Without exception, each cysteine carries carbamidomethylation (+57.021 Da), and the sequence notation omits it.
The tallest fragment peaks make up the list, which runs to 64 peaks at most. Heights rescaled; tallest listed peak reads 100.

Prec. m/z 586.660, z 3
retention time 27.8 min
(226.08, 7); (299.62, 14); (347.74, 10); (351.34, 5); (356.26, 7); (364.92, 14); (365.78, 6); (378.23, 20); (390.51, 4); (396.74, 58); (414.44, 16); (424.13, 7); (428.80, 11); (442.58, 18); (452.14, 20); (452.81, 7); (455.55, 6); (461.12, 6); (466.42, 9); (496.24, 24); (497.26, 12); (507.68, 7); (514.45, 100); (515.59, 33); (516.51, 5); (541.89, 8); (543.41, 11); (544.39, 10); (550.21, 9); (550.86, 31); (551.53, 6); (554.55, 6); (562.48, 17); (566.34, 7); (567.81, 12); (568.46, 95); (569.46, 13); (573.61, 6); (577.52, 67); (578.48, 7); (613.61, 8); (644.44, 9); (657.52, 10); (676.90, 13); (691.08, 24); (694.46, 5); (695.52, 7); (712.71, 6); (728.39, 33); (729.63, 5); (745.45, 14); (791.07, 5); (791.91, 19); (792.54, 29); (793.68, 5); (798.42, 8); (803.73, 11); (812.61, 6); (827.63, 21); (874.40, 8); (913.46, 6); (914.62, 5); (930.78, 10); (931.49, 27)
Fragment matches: 378.23: y3 +PQK[+6.0201] | 644.44: y5 +EH | 745.45: y6 +T | 874.40: y7 +E | 931.49: y8 +G | 466.42: y8++ | 551.53: y10++ +AV | 798.42: y15++ | 728.39: b7 | 364.92: b7++ | 827.63: b8 +V | 414.44: b8++ | 691.08: b13++ | 803.73: b15++ +PQ | 657.52: b6 or y12++
Peptide: R[+6.0201]PGQVLAVGETEHPQK[+6.0201] (99%)
Modifications: a heavy SILAC label on R1 and a heavy SILAC label on K16
Molecular formula: C63[13C]12H124N24O24
Calculated mass: 1756.9623 Da
Matched intensity: 22%
Bonds covered: 9 of 15
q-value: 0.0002
Protein: Solute carrier family 38 member 10 (Slc38a10, Q5I012)
Protein's organism: Mus musculus
Observed mass: 1756.958 Da
Residues the ladder does not order: P2-L6, E12-H13, P14-Q15

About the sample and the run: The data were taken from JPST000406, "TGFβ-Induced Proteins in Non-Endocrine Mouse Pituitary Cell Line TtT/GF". This sample is of Mus musculus origin. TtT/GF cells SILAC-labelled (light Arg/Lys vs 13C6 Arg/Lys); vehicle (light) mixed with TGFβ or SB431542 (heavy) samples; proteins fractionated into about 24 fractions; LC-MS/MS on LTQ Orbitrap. The digesting enzyme was trypsin. Measurements were performed with LTQ Orbitrap as the instrument. Low-resolution MS/MS; allow 0.5 m/z on fragment masses.